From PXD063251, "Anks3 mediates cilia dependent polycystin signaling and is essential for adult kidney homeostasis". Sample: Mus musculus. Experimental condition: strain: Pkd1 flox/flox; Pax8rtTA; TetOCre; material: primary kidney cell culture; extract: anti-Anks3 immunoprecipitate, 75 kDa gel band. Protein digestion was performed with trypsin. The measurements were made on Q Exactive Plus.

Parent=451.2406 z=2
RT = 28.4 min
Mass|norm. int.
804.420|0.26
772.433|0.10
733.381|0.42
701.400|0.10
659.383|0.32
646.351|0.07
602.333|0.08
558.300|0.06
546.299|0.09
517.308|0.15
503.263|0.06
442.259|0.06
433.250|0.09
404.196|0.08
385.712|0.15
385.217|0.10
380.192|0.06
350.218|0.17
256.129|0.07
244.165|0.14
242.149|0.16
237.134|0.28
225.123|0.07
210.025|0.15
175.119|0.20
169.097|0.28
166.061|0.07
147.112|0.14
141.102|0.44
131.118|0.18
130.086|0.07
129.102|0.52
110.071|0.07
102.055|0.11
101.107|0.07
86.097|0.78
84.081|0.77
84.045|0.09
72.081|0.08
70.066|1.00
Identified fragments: 175.119 = y1, 517.308 = y5, 646.351 = y6, 733.381 = y7, 804.420 = y8, 169.097 = b2, 256.129 = b3, 141.102 = a2, 70.066 = immonium P, 84.045 = immonium E-H2O, 86.097 = immonium L/I, 102.055 = immonium E
Proposed sequence: PASEGATLR (0.99)
Molecular formula: C37H64N12O14
Monoisotopic mass: 900.4665 Da
Error: +0.2 ppm
Share of listed intensity explained: 47%
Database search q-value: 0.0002
Source protein: Double-strand break repair protein MRE11 (Mre11, Q61216)
Observed mass: 900.467 Da
Residues whose order the peaks leave open: G5-L8